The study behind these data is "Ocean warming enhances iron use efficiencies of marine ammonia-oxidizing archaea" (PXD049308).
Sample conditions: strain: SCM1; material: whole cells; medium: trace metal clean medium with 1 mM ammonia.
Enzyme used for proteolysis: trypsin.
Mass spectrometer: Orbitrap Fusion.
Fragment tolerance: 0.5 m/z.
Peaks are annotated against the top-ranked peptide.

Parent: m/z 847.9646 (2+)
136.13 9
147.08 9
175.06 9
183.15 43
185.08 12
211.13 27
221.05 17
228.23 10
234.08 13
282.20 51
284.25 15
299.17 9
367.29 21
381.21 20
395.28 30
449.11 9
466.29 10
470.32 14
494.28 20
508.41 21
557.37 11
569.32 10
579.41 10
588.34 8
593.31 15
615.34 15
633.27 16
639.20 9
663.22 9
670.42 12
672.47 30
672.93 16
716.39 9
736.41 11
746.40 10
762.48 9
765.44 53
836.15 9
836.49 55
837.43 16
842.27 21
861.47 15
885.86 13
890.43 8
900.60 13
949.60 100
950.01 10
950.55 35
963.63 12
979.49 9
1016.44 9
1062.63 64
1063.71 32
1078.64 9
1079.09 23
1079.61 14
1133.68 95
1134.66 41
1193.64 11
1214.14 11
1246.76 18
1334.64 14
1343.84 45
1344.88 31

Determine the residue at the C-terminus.
Lysine [K].

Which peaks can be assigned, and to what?
m/z 147.08: y1
m/z 221.05: b2
m/z 234.08: y2
m/z 381.21: y3
m/z 449.11: b4
m/z 494.28: y4
m/z 593.31: y5
m/z 615.34: b6-H2O
m/z 633.27: b6
m/z 672.47: y13(2+)
m/z 746.40: b7
m/z 765.44: y7
m/z 836.49: y8
m/z 837.43: y8+i
m/z 949.60: y9
m/z 1062.63: y10
m/z 1063.71: y10+i
m/z 1133.68: y11
m/z 1134.66: y11+i
m/z 1246.76: y12
m/z 1343.84: y13
m/z 1344.88: y13+i

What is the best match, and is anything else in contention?
YGMPIAILAGDVLFSK (confidence 99%)

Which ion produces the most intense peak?
The annotation at m/z 949.60 is y9, which stands for the last 9 residues (LAGDVLFSK), charge 1+.

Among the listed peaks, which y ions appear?
y1, y2, y3, y4, y5, y7, y8, y9, y10, y11, y12 and y13.